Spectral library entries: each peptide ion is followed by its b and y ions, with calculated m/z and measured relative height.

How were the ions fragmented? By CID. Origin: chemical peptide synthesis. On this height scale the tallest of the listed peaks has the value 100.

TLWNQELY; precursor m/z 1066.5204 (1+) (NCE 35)
401.2183|1 "b3"
515.2612|3 "b4"
552.2664|6 "y4"
643.3198|19 "b5"
666.3093|8 "y5"
772.3624|42 "b6"
852.3887|32 "y6"
885.4465|100 "b7"

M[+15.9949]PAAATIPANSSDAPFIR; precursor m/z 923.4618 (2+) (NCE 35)
387.1697|2 "b4"
458.2068|3 "b5"
532.3242|5 "y4"
559.2545|3 "b6"
603.3613|7 "y5"
644.3383|1 "y12++"
672.3385|13 "b7"
805.4203|1 "y7"
849.9441|1 "y17++"
892.4523|3 "y8"
1006.4952|2 "y9"
1077.5323|2 "y10"
1174.5851|100 "y11"
1243.5624|3 "b13"
1287.6692|8 "y12"
1314.5995|2 "b14"
1388.7168|11 "y13"
1459.7540|7 "y14"
1530.7911|5 "y15"

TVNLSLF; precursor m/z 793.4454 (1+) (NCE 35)
315.1663|13 "b3"
366.2024|4 "y3"
428.2504|21 "b4"
479.2864|26 "y4"
515.2824|28 "b5"
593.3293|53 "y5"
628.3665|100 "b6"

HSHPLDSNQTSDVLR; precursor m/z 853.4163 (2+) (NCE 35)
362.1571|5 "b3"
387.2714|10 "y3"
502.2984|1 "y4"
572.2939|1 "b5"
589.3304|3 "y5"
660.2842|2 "b12++"
672.8413|18 "y12++"
687.3209|20 "b6"
690.3781|3 "y6"
709.8184|1 "b13++"
741.3708|70 "y13++"
766.3604|3 "b14++"
774.3529|2 "b7"
784.8868|19 "y14++"
818.4366|5 "y7"
888.3959|1 "b8"
932.4796|3 "y8"
1016.4544|2 "b9"
1019.5116|45 "y9"
1117.5021|2 "b10"
1134.5386|10 "y10"
1247.6227|11 "y11"
1319.5610|11 "b12"
1344.6754|100 "y12"
1481.7343|7 "y13"
1531.7135|3 "b14"
1568.7664|2 "y14"

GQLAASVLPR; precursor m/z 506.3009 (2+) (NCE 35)
175.1190|4 "y1"
186.0873|42 "b2"
272.1717|100 "y2"
299.1714|41 "b3"
370.2085|40 "b4"
385.2558|94 "y3"
413.7609|15 "y8++"
441.2456|48 "b5"
477.7902|3 "y9++"
484.3242|33 "y4"
528.2776|18 "b6"
571.3562|77 "y5"
627.3461|47 "b7"
642.3933|78 "y6"
713.4304|97 "y7"
740.4301|57 "b8"
826.5145|68 "y8"
837.4828|3 "b9"

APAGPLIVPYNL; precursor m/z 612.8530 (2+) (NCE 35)
246.1448|4 "y2"
409.2082|2 "y3"
506.2609|69 "y4"
507.2926|18 "b6"
605.3293|19 "y5"
620.3766|23 "b7"
719.4450|100 "b8"
816.4978|2 "b9"
831.4974|2 "y7"
979.5612|16 "b10"
1093.6040|8 "b11"

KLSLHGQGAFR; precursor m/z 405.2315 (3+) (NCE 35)
197.1159|7 "y3++"
290.1843|14 "b5++"
318.6950|10 "b6++"
382.7243|10 "b7++"
386.6961|21 "y7++"
443.2381|7 "y8++"
450.2459|24 "y4"
486.7541|52 "y9++"
543.2961|100 "y10++"
578.3045|7 "y5"
579.3613|10 "b5"
635.3260|28 "y6"
636.3828|10 "b6"

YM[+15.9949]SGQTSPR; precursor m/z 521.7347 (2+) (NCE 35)
175.1190|3 "y1"
230.6293|3 "y4++"
272.1717|11 "y2"
311.1060|29 "b2"
359.2037|13 "y3"
398.1380|7 "b3"
440.2031|11 "y8++"
455.1595|3 "b4"
460.2514|13 "y4"
583.2181|4 "b5"
588.3100|4 "y5"
645.3315|14 "y6"
684.2657|3 "b6"
732.3635|100 "y7"
771.2978|4 "b7"
879.3989|3 "y8"

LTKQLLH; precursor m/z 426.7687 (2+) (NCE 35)
156.0768|61 "y1"
215.1390|27 "b2"
269.1608|16 "y2"
319.7029|82 "y5++"
343.2340|10 "b3"
349.2340|5 "b6++"
370.2267|97 "y6++"
382.2449|5 "y3"
510.3035|70 "y4"
584.3766|12 "b5"
638.3984|100 "y5"
697.4607|53 "b6"
739.4461|35 "y6"